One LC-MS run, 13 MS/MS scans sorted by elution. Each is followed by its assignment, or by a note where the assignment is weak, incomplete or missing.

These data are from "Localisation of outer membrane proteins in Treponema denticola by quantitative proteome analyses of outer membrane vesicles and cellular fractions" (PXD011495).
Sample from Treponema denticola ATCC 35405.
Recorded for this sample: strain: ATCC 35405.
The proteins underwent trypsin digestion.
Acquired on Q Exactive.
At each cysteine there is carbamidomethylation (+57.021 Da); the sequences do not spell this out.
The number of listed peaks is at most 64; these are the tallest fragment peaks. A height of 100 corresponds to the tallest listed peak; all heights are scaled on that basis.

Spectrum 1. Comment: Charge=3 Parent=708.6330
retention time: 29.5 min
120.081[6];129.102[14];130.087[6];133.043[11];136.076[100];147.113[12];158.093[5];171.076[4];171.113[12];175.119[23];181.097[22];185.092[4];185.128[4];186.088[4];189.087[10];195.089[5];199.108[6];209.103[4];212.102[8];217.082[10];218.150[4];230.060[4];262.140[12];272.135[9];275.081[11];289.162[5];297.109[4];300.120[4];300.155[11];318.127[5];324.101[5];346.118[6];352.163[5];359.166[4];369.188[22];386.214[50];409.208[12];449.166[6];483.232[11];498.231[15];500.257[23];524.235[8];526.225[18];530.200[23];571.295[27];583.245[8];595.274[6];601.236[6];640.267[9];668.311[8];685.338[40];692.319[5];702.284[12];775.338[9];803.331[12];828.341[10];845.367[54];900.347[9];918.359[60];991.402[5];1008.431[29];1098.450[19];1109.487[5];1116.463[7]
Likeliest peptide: SETAHGGYDPTYCNANPNR (high)
Identified fragments: 133.043 [immonium C(cam)] | 136.076 [immonium Y] | 158.093 [y_1-NH3] | 171.113 [PT-CO internal] | 175.119 [y_1] | 181.097 [PT-H2O internal] | 186.088 [NA internal] | 189.087 [a_2] | 195.089 [HG internal] | 199.108 [PT internal] | 209.103 [AH internal] | 212.102 [NP internal] | 217.082 [b_2] | 272.135 [y_2-NH3] | 275.081 [CN internal] | 289.162 [y_2] | 300.120 [b_3-H2O] | 318.127 [b_3] | 324.101 [YC internal] | 346.118 [CNA internal] | 369.188 [y_3-NH3] | 386.214 [y_3] | 483.232 [y_4-NH3] | 498.231 [a_5] | 500.257 [y_4] | 526.225 [b_5] | 571.295 [y_5] | 583.245 [b_6] | 640.267 [b_7] | 668.311 [y_6-NH3] | 685.338 [y_6] | 775.338 [a_8] | 803.331 [b_8] | 828.341 [y_7-NH3] | 845.367 [y_7] | 900.347 [b_9-H2O] | 918.359 [b_9] | 991.402 [y_8-NH3] | 1008.431 [y_8] | 1098.450 [b_11-H2O] | 1109.487 [y_9] | 1116.463 [b_11]

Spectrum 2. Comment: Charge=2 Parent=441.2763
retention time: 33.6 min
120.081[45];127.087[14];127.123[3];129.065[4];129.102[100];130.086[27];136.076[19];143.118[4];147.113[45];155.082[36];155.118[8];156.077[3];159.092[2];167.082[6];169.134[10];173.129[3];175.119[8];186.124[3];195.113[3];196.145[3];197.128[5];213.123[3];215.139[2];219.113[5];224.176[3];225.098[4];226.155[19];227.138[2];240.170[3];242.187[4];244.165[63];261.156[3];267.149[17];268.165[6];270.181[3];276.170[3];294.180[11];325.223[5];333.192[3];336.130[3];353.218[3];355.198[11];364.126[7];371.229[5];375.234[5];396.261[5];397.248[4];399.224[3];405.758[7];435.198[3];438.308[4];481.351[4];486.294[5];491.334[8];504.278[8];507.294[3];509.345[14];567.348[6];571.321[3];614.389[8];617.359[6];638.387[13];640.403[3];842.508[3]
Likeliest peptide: [Delta:H(2)C(2)]-AGIKLEPK (low)
Identified fragments: 127.087 [a_2] | 129.102 [y_1-H2O] | 130.086 [y_1-NH3] | 147.113 [y_1] | 155.082 [b_2] | 226.155 [y_2-H2O] | 227.138 [y_2-NH3] | 240.170 [a_3] | 242.187 [IK internal] | 244.165 [y_2] | 268.165 [b_3] | 353.218 [KLE-H2O internal] | 355.198 [y_3-H2O] | 371.229 [KLE internal] | 396.261 [b_4] | 481.351 [a_5] | 486.294 [y_4] | 491.334 [b_5-H2O] | 509.345 [b_5] | 614.389 [y_5] | 638.387 [b_6]

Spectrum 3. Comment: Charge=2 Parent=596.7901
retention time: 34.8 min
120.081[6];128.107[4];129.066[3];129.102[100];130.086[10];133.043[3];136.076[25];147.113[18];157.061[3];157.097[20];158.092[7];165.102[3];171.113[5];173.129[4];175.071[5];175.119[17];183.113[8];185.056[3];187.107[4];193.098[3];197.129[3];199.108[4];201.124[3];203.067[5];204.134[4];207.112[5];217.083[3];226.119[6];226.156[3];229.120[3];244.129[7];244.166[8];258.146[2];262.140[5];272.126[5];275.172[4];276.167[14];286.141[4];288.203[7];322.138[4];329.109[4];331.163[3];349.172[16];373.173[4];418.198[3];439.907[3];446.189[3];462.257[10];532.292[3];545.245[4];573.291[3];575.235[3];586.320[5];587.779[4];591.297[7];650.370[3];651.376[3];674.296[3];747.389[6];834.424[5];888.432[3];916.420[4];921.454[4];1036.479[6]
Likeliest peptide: GVDSSGVQ[Deamidated]ISDK (high)
Identified fragments: 129.102 [a_2] | 130.086 [y_1-NH3] | 147.113 [y_1] | 157.061 [SS-H2O internal] | 157.097 [b_2] | 173.129 [IS-CO internal] | 175.071 [SS internal] | 183.113 [IS-H2O internal] | 185.056 [DS-H2O internal] | 201.124 [IS internal] | 203.067 [DS internal] | 229.120 [VQ[Deamidated] internal] | 244.129 [a_3] | 262.140 [y_2] | 272.126 [b_3] | 286.141 [GVQ[Deamidated] internal] | 331.163 [y_3-H2O] | 349.172 [y_3] | 373.173 [SGVQ[Deamidated] internal] | 446.189 [b_5] | 462.257 [y_4] | 573.291 [y_5-H2O] | 587.779 [precursor-H2O++] | 591.297 [y_5] | 747.389 [y_7] | 834.424 [y_8] | 921.454 [y_9] | 1036.479 [y_10]

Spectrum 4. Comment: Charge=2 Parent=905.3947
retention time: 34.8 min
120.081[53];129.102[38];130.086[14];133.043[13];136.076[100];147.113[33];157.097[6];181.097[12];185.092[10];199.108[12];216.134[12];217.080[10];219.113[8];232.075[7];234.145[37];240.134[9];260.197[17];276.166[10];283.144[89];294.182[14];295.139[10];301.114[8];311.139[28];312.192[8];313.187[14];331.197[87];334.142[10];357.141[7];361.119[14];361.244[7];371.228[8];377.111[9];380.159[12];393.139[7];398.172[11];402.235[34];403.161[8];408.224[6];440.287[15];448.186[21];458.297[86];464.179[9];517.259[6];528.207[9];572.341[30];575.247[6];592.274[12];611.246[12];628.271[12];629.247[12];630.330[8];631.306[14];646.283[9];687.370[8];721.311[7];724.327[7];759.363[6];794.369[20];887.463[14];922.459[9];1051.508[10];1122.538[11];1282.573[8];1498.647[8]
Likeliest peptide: YFSECAEKYNDAPSK via the M+1 peak (high)
Identified fragments: 120.081 [immonium F] | 129.102 [y_1-H2O] | 130.086 [y_1-NH3] | 133.043 [immonium C(cam)] | 136.076 [immonium Y] | 147.113 [y_1] | 157.097 [PS-CO internal] | 185.092 [PS internal] | 216.134 [y_2-H2O] | 217.080 [SE internal] | 232.075 [CA internal] | 234.145 [y_2] | 283.144 [a_2] | 301.114 [NDA internal] | 311.139 [b_2] | 313.187 [y_3-H2O] | 331.197 [y_3] | 361.119 [ECA internal] | 377.111 [SEC internal] | 380.159 [b_3-H2O] | 393.139 [YND internal] | 398.172 [b_3] | 402.235 [y_4] | 464.179 [YNDA internal] | 517.259 [y_5] | 631.306 [y_6] | 794.369 [y_7] | 922.459 [y_8] | 1051.508 [y_9] | 1122.538 [y_10] | 1282.573 [y_11] | 1498.647 [y_13]

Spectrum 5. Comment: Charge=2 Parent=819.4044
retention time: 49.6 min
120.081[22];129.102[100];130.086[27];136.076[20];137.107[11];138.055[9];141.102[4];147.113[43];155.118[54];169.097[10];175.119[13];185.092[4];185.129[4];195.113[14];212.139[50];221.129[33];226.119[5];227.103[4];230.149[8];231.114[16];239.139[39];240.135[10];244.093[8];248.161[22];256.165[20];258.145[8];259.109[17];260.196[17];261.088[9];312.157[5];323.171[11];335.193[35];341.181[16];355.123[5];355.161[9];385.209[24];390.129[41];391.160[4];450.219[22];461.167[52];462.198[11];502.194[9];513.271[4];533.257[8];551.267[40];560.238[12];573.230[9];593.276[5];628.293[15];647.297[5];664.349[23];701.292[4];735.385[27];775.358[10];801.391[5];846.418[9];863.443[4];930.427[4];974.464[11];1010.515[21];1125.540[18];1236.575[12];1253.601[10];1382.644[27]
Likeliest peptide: [Delta:H(2)C(2)]-TKEQDFQALTDSTK (fairly high)
Identified fragments: 120.081 [immonium F] | 129.102 [y_1-H2O] | 130.086 [y_1-NH3] | 147.113 [y_1] | 185.129 [AL internal] | 230.149 [y_2-H2O] | 239.139 [b_2-NH3] | 240.135 [KE-H2O internal] | 244.093 [QD internal] | 248.161 [y_2] | 256.165 [b_2] | 258.145 [KE internal] | 335.193 [y_3] | 385.209 [b_3] | 391.160 [QDF internal] | 450.219 [y_4] | 462.198 [DFQA internal] | 513.271 [b_4] | 533.257 [y_5-H2O] | 551.267 [y_5] | 628.293 [b_5] | 664.349 [y_6] | 735.385 [y_7] | 775.358 [b_6] | 846.418 [y_8-NH3] | 863.443 [y_8] | 974.464 [b_8] | 1010.515 [y_9] | 1125.540 [y_10] | 1236.575 [y_11-NH3] | 1253.601 [y_11] | 1382.644 [y_12]

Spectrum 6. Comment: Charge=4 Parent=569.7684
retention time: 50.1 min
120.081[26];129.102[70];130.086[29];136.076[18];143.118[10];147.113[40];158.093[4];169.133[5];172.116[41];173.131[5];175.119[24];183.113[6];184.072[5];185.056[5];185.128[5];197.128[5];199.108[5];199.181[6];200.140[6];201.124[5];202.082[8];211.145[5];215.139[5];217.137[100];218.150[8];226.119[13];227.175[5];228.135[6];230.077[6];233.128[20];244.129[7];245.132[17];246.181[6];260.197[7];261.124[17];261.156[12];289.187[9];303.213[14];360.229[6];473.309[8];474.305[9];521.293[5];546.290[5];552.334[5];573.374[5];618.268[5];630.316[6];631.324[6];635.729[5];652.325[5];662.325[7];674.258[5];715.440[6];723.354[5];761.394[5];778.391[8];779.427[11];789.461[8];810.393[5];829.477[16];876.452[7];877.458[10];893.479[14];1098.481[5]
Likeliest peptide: NDGAMHACAHDGHMAIILAAAK via the M+1 peak (fairly high)
Identified fragments: 129.102 [y_1-H2O] | 130.086 [y_1-NH3] | 147.113 [y_1] | 200.140 [y_2-H2O] | 201.124 [y_2-NH3] | 202.082 [a_2] | 218.150 [y_2] | 230.077 [b_2] | 289.187 [y_3] | 473.309 [y_5]

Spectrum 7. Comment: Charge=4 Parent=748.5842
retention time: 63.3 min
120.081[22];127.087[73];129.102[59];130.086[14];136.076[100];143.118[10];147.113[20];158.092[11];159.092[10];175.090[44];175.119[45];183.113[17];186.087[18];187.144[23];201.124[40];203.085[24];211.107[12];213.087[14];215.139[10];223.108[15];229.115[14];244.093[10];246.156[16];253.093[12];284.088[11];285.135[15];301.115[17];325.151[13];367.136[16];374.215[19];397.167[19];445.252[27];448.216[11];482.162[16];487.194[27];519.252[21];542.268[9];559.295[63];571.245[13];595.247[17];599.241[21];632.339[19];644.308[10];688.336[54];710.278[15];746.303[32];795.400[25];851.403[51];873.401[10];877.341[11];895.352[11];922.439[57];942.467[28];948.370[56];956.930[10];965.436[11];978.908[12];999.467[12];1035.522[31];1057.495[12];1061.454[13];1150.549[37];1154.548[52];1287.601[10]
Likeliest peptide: AMMQHFSDIGQDIDNHDIAYENAQAR via the M+1 peak (high)
Identified fragments: 120.081 [immonium F] | 136.076 [immonium Y] | 158.092 [y_1-NH3] | 175.090 [a_2] | 175.119 [y_1] | 186.087 [GQ internal] | 203.085 [b_2] | 244.093 [QD internal] | 246.156 [y_2] | 253.093 [HD internal] | 285.135 [HF internal] | 301.115 [GQD internal] | 367.136 [DNH internal] | 374.215 [y_3] | 397.167 [MQH internal] | 445.252 [y_4] | 482.162 [DNHD internal] | 487.194 [HFSD internal] | 542.268 [y_5-NH3] | 559.295 [y_5] | 571.245 [a_5] | 599.241 [b_5] | 644.308 [y_11++] | 688.336 [y_6] | 851.403 [y_7] | 922.439 [y_8] | 948.370 [b_8] | 956.930 [y_17-NH3++] | 965.436 [y_17++] | 1035.522 [y_9] | 1061.454 [b_9] | 1150.549 [y_10] | 1287.601 [y_11]

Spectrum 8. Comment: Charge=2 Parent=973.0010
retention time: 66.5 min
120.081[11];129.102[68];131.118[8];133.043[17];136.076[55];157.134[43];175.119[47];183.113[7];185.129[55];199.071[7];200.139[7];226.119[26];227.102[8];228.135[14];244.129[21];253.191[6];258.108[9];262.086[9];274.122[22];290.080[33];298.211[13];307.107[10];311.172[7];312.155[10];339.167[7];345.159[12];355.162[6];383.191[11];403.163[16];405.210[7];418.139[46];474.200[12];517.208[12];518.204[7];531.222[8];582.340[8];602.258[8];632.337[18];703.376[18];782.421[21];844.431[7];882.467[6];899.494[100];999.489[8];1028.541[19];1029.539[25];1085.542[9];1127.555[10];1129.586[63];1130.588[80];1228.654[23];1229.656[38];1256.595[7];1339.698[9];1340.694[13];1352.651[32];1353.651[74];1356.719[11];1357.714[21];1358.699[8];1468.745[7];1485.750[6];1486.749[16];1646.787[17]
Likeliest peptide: IAICEQVTEPVAGGLTER via the M+2 peak (fairly high)
Identified fragments: 133.043 [immonium C(cam)] | 157.134 [a_2] | 175.119 [y_1] | 185.129 [b_2] | 228.135 [VAG internal] | 298.211 [b_3] | 345.159 [AIC internal] | 403.163 [ICE internal] | 405.210 [y_3] | 418.139 [CEQ internal] | 474.200 [AICE internal] | 517.208 [CEQV internal] | 531.222 [ICEQ internal] | 632.337 [y_6] | 703.376 [y_7] | 882.467 [y_9-NH3] | 899.494 [y_9] | 1028.541 [y_10] | 1029.539 [y_10 iso1] | 1129.586 [y_11] | 1130.588 [y_11 iso1] | 1228.654 [y_12] | 1229.656 [y_12 iso1] | 1339.698 [y_13-NH3] | 1340.694 [y_13-NH3 iso1] | 1356.719 [y_13] | 1357.714 [y_13 iso1] | 1485.750 [y_14] | 1486.749 [y_14 iso1]

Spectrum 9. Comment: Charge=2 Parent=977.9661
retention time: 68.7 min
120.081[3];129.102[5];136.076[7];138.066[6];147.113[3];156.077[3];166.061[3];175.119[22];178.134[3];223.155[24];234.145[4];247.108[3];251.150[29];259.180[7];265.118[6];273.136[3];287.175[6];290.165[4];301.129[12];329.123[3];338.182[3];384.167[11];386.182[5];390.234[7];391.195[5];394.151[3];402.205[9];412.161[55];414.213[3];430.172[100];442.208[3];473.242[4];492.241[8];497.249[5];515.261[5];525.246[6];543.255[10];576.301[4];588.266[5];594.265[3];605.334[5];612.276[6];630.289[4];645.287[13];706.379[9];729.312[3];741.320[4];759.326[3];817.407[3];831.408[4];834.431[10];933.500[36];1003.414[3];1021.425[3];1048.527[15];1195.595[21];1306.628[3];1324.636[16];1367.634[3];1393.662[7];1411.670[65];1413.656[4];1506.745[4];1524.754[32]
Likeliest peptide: EYHLSEFDVQTLTSER via the M+1 peak (high)
Identified fragments: 120.081 [immonium F] | 136.076 [immonium Y] | 175.119 [y_1] | 223.155 [HL-CO internal] | 251.150 [HL internal] | 265.118 [a_2] | 273.136 [YH-CO internal] | 301.129 [YH internal] | 338.182 [HLS internal] | 391.195 [y_3] | 412.161 [b_3-H2O] | 414.213 [YHL internal] | 430.172 [b_3] | 492.241 [y_4] | 515.261 [a_4] | 525.246 [b_4-H2O] | 543.255 [b_4] | 612.276 [b_5-H2O] | 630.289 [b_5] | 706.379 [y_6] | 741.320 [b_6-H2O] | 759.326 [b_6] | 817.407 [y_7-NH3] | 831.408 [y_14++] | 834.431 [y_7] | 933.500 [y_8] | 1003.414 [b_8-H2O] | 1021.425 [b_8] | 1048.527 [y_9] | 1195.595 [y_10] | 1306.628 [y_11-H2O] | 1324.636 [y_11] | 1393.662 [y_12-H2O] | 1411.670 [y_12] | 1506.745 [y_13-H2O] | 1524.754 [y_13]

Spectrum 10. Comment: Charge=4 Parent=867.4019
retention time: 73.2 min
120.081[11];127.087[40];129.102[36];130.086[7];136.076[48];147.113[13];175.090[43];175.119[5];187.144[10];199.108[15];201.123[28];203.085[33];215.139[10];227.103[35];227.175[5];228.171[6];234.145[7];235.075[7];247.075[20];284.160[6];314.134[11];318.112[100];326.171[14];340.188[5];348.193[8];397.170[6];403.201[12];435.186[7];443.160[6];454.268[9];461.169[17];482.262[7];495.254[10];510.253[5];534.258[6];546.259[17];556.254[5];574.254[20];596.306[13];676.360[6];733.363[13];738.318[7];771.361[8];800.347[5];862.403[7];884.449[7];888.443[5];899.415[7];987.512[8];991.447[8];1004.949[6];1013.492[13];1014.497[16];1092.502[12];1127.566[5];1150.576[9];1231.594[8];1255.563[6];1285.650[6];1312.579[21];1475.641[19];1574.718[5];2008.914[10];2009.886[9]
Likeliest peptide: AMDIPESM[Oxidation]LPEVKPSSYVYGYTEEHTFGGSK via the M+1 peak (high)
Identified fragments: 120.081 [immonium F] | 129.102 [y_1-H2O] | 130.086 [y_1-NH3] | 136.076 [immonium Y] | 147.113 [y_1] | 175.090 [a_2] | 199.108 [PE-CO internal] | 203.085 [b_2] | 227.103 [PE internal] | 228.171 [VK internal] | 234.145 [y_2] | 235.075 [SM[Oxidation] internal] | 247.075 [MD internal] | 314.134 [PES internal] | 318.112 [b_3] | 326.171 [DIP internal] | 340.188 [IPE internal] | 348.193 [y_4] | 435.186 [PSSY internal] | 454.268 [PEVK internal] | 461.169 [PESM[Oxidation] internal] | 495.254 [y_5] | 534.258 [PSSYV internal] | 574.254 [PESM[Oxidation]L internal] | 596.306 [y_6] | 733.363 [y_7] | 738.318 [y_13++] | 862.403 [y_8] | 991.447 [y_9] | 1004.949 [y_18++] | 1092.502 [y_10] | 1231.594 [y_22++] | 1255.563 [y_11] | 1312.579 [y_12] | 1475.641 [y_13] | 1574.718 [y_14] | 2008.914 [y_18]

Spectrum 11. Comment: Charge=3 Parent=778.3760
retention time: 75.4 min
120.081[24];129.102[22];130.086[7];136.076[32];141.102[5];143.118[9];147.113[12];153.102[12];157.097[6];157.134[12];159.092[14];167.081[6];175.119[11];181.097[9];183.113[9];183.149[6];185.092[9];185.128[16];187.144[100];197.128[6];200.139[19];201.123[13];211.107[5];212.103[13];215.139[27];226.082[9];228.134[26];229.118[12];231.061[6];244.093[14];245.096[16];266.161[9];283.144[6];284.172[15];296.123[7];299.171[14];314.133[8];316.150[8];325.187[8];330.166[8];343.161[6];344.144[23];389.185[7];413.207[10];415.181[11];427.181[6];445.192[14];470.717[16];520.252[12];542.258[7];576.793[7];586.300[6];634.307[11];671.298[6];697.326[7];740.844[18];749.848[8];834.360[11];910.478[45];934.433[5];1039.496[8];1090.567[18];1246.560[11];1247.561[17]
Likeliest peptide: TLDDIALNIDPSEVYEEEHK via the M+3 peak (high)
Identified fragments: 129.102 [y_1-H2O] | 130.086 [y_1-NH3] | 136.076 [immonium Y] | 147.113 [y_1] | 187.144 [a_2] | 197.128 [b_2-H2O] | 215.139 [b_2] | 266.161 [y_2-H2O] | 284.172 [y_2] | 296.123 [PSE-H2O internal] | 299.171 [ALN internal] | 314.133 [PSE internal] | 316.150 [SEV internal] | 330.166 [b_3] | 343.161 [NID internal] | 344.144 [LDD internal] | 415.181 [DDIA internal] | 427.181 [b_4-H2O] | 445.192 [b_4] | 542.258 [y_4] | 671.298 [y_5] | 834.360 [y_6] | 1246.560 [y_10] | 1247.561 [y_10 iso1]

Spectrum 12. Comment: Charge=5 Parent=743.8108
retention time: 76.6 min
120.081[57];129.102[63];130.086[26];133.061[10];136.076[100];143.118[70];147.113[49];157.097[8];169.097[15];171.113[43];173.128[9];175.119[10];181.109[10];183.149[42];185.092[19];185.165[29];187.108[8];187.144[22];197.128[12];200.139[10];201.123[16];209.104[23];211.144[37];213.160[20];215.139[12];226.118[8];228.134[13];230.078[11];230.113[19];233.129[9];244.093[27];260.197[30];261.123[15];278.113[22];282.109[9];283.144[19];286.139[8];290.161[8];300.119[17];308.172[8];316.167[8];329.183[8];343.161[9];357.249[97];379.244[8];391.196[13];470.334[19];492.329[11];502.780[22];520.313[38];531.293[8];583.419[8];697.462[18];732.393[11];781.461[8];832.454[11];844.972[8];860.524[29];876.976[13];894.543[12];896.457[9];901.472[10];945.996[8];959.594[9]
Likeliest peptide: unassigned

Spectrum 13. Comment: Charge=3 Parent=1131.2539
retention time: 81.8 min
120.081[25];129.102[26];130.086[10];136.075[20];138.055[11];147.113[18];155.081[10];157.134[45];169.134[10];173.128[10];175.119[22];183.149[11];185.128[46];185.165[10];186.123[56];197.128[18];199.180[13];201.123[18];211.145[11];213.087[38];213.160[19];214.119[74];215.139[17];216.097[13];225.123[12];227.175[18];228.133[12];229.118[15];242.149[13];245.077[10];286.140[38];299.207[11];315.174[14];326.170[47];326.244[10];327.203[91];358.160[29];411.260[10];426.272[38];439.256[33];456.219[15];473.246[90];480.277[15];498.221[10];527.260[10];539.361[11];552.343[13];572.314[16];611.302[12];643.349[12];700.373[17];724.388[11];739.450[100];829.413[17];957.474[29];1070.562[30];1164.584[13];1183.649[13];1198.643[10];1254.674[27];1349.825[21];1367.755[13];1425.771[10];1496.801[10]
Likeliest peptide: NVLVLLTDM[Oxidation]TNFADAMKEIAIIQEQVPSNR via the M+2 peak (low); else NVLVLLTDMTNFADAM[Oxidation]KEIAIIQEQVPSNR via the M+2 peak (low)
Identified fragments (first sequence): 120.081 [immonium F] | 157.134 [IA-CO internal] | 169.134 [VP-CO internal] | 175.119 [y_1] | 185.128 [IA internal] | 185.165 [VL-CO internal] | 186.123 [a_2] | 197.128 [VP internal] | 199.180 [LL-CO internal] | 213.160 [VL internal] | 214.119 [b_2] | 215.139 [LT internal] | 216.097 [TN internal] | 227.175 [LL internal] | 228.133 [QV internal] | 242.149 [IQ internal] | 299.207 [a_3] | 326.244 [LVL internal] | 327.203 [b_3] | 426.272 [b_4] | 456.219 [y_4-NH3] | 473.246 [y_4] | 527.260 [y_9-NH3++] | 539.361 [b_5] | 572.314 [y_5] | 700.373 [y_6] | 829.413 [y_7] | 957.474 [y_8] | 1070.562 [y_9] | 1183.649 [y_10] | 1254.674 [y_11] | 1367.755 [y_12] | 1496.801 [y_13]